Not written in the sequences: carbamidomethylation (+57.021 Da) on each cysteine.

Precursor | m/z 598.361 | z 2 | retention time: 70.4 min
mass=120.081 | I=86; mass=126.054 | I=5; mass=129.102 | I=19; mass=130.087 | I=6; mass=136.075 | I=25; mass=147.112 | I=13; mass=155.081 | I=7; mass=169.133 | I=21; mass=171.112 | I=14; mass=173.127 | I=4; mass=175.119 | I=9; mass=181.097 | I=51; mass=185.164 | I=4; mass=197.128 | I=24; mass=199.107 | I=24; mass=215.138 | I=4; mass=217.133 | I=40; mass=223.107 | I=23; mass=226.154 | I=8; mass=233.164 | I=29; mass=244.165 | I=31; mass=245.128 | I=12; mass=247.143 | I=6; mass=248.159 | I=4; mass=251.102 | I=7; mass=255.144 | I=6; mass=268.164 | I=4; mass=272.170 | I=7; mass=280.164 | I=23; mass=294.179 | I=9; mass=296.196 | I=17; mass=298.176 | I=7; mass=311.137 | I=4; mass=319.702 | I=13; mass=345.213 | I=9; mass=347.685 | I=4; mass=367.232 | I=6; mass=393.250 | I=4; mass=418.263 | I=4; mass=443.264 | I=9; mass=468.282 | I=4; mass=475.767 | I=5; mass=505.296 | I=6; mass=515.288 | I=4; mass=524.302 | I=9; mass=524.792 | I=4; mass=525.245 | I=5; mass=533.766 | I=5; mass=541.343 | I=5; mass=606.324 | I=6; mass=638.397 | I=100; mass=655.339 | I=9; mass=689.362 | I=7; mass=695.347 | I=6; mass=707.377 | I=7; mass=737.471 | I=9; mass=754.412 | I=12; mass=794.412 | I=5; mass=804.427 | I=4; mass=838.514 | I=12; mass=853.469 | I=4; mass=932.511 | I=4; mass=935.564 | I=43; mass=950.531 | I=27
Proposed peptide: FIPTVPGLVPR
Conf.: 99%
Runners-up: none in contention
Chemical formula: C58H94N14O13 | Intensity explained: 40% | Observed mass: 1194.707 Da | Cleavage: one end was not made by the enzyme
Assigned peaks: 638.40 is y6; 120.08 is imm(F); 935.56 is y9; 233.16 is a2; 280.16 is internal PTV-H2O; 319.70 is y6++; 838.51 is y8; 737.47 is y7; 175.12 is y1; 272.17 is y2; 298.18 is internal PTV; 367.23 is internal VPGL; 255.14 is y2-NH3; 541.34 is y5; 268.16 is internal PGL; 468.28 is y9++

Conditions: Source organism: Mus musculus. Sample details: material: male germ cells; fraction: fraction 5. Enzyme used for proteolysis: trypsin. The peptide ions were fragmented by HCD; the mass spectrometer was Q Exactive HF.